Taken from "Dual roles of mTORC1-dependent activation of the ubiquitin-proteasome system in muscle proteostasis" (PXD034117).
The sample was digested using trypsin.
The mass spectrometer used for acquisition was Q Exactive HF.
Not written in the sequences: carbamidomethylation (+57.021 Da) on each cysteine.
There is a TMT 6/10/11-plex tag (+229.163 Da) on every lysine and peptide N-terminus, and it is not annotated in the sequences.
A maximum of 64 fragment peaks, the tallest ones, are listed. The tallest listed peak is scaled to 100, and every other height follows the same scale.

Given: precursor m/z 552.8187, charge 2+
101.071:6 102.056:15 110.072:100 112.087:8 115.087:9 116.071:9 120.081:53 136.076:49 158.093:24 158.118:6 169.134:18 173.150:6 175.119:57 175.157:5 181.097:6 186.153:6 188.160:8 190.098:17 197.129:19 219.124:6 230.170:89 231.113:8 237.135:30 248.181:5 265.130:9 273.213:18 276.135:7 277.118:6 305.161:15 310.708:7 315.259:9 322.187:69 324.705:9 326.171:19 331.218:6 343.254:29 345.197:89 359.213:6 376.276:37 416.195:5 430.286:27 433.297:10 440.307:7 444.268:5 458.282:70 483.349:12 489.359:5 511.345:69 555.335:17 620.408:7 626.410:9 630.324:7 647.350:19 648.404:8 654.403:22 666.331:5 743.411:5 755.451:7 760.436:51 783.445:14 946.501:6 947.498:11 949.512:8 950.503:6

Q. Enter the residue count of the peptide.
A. Residues: 7.

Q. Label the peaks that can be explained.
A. y_1 175.119 | y_2 322.187 | y_5 647.350 | y_6 760.436 | b_1 345.197 | b_2 458.282 | b_3 555.335 | b_4 654.403 | b_5 783.445 | y_1-NH3 158.093 | y_2-NH3 305.161 | y_5-NH3 630.324 | y_6-NH3 743.411 | a_2 430.286 | a_4 626.410 | a_5 755.451 | int PV-CO 169.134 | int PV 197.129 | int EF 277.118 | int PVE 326.171 | imm E 102.056 | imm R-NH3 112.087 | imm F 120.081 | tag ion 230.170

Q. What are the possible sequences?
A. DIPVEFR
Confidence in the match: confident

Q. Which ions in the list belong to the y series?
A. y1, y2, y5 and y6.

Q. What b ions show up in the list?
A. b1, b2, b3, b4 and b5.

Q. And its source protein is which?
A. Inter-alpha-trypsin inhibitor heavy chain H5 (Itih5, Q8BJD1), residues 544 to 550.

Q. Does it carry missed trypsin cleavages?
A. No site was missed.